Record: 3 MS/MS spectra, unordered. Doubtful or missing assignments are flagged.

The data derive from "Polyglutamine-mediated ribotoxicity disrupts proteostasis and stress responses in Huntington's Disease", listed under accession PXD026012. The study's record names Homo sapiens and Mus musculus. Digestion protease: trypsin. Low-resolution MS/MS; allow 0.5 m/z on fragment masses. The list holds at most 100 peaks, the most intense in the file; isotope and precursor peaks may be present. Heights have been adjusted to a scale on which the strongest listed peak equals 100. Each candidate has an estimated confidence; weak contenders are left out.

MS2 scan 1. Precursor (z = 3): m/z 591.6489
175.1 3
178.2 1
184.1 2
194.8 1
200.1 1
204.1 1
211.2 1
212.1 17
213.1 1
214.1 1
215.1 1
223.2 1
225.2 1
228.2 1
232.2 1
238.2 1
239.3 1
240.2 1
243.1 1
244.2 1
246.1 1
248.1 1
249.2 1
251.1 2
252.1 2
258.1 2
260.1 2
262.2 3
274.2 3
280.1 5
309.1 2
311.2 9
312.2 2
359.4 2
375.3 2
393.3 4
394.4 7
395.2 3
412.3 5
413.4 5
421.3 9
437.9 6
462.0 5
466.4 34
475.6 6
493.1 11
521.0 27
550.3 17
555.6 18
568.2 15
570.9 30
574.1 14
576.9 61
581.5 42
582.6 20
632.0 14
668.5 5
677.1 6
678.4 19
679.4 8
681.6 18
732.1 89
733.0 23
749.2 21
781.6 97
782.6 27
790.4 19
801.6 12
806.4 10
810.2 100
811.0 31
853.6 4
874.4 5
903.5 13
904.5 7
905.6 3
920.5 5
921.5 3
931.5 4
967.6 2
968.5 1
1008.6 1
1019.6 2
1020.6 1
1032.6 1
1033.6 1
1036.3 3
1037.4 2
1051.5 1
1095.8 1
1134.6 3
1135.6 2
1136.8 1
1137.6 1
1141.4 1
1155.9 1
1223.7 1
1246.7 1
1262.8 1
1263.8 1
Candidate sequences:
1. GPRVTQGRPSFQWTR (high, 99%)
PTMs: none | Theoretical neutral mass: 1771.9230 Da | Protein: Inactive serine protease 35 (Prss35, Q8C0F9)
Ions assigned:
  175.1 y1
  258.1 y2-H2O
  311.2 b3
  393.3 b4-NH3
  466.4 b9-H2O++
  475.6 b9++
  568.2 y9++
  632.0 y10++
  678.4 b7-H2O
  732.1 y12++
  749.2 b13++
  806.4 y6-H2O
  810.2 y13++
  903.5 y7-H2O
  904.5 y7-H2O 13C
  931.5 b9-H2O
  1019.6 b10-NH3
  1020.6 b10-NH3 13C
  1134.6 y9
  1135.6 y9 13C

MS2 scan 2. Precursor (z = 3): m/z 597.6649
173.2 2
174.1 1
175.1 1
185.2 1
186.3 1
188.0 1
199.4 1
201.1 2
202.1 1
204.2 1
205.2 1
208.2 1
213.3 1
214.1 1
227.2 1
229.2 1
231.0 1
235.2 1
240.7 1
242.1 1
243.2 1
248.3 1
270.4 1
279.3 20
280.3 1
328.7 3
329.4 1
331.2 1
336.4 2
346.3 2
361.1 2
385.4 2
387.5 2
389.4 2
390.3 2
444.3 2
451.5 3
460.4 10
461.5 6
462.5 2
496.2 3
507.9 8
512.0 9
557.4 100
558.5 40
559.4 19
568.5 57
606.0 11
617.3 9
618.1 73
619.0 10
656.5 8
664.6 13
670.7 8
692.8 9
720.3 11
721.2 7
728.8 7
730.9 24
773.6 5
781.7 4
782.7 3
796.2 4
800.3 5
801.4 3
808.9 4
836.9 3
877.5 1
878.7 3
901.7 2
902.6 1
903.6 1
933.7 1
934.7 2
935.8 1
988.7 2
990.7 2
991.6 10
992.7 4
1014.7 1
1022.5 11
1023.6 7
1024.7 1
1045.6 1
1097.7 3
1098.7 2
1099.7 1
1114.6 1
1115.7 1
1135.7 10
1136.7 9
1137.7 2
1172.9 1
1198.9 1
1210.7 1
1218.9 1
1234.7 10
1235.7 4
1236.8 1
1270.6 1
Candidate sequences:
1. MPARVTLGAHSLVPWR (fairly high, 90%)
PTMs: none | Theoretical neutral mass: 1789.9774 Da | Protein: Peptidase S1 domain-containing protein (Prss8, Q8C1L4)
Ions assigned:
  201.1 a2
  279.3 y4++
  328.7 b6++
  512.0 y9++
  557.4 y4
  558.5 y4 13C
  568.5 y10++
  618.1 b12++
  656.5 b6
  808.9 b15++
  1022.5 y9
  1023.6 y9 13C
  1135.7 y10
  1136.7 y10 13C
  1234.7 b12
  1235.7 b12 13C

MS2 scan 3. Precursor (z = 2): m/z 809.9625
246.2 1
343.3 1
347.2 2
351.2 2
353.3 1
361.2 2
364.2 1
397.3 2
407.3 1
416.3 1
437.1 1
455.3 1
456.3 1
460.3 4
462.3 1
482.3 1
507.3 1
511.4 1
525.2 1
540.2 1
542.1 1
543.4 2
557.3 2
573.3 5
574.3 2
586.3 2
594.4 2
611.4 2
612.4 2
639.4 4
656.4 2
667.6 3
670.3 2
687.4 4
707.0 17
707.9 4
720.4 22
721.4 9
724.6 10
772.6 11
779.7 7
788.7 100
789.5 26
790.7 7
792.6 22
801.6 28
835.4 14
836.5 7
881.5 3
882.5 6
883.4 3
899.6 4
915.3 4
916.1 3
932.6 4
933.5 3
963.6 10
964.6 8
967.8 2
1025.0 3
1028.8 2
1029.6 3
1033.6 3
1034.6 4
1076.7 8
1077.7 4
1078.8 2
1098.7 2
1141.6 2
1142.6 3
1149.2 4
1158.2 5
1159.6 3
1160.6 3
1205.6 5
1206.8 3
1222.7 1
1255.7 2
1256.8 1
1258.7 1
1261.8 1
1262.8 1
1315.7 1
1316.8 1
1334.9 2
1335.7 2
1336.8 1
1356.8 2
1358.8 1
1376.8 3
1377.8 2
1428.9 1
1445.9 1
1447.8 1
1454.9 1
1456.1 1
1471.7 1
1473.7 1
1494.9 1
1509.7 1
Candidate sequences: no confident match